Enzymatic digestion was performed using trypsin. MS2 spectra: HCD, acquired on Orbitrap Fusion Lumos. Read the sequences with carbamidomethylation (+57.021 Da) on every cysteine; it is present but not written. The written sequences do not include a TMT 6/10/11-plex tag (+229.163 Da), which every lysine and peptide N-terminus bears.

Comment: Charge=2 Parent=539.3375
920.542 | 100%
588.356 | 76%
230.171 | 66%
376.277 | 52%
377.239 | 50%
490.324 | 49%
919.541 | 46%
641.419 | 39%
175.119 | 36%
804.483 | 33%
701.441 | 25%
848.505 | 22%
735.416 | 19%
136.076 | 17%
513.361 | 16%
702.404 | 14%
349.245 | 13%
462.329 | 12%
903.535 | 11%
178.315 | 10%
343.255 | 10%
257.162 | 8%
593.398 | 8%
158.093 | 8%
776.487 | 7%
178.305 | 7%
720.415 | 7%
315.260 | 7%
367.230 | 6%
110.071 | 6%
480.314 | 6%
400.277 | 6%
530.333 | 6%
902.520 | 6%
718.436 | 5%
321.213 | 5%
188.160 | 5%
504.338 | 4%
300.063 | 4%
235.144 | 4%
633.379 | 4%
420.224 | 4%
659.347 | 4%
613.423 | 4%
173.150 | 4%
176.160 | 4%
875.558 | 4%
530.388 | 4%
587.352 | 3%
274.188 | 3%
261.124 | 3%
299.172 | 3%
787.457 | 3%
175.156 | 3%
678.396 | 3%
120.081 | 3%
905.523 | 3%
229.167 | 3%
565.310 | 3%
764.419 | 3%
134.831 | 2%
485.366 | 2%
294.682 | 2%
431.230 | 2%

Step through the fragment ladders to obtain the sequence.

The precursor ion (m/z 539.3375, charge 2+) has a neutral mass of 1076.660 Da.

The y series goes from the C-terminus, and its starting value is water plus a proton (19.018):
y1 175.119: +156.101 = R
y2 274.188: +99.069 = V
y4 565.310: +291.122 = a gap, perhaps Q + Y
y5 678.396: +113.086 = L/I
y6 735.416: +57.020 = G
From the last y ion to the whole peptide (MH+): 342.25 = L/I with the terminal +229.16

b series, N-terminal end first, starting from the mass of a proton (1.007):
b1 343.255: +342.248 = L/I with the terminal +229.16
b2 400.277: +57.022 = G
b3 513.361: +113.084 = L/I
b4 641.419: +128.058 = Q
b5 804.483: +163.064 = Y
Delta mass, final b ion to full peptide (MH+ minus water): 255.17 = a gap, perhaps R + V

Peptide matched to the spectrum: LGLQYVR, computed mass 1076.655 Da. The mass differences alone cannot distinguish L from I.

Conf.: 99%
Peak labels: 175.119 = y1+, 274.188 = y2+, 565.310 = y4+, 678.396 = y5+, 735.416 = y6+, 343.255 = b1+, 400.277 = b2+, 513.361 = b3+, 641.419 = b4+, 804.483 = b5+, 158.093 = y1-NH3+, 257.162 = y2-NH3+, 420.224 = y3-NH3+, 787.457 = b5-NH3+, 315.260 = a1+, 485.366 = a3+, 613.423 = a4+, 776.487 = a5+, 530.333 = prec-H2O++, 299.172 = int GLQ, 136.076 = imm. Y, 230.171 = tag ion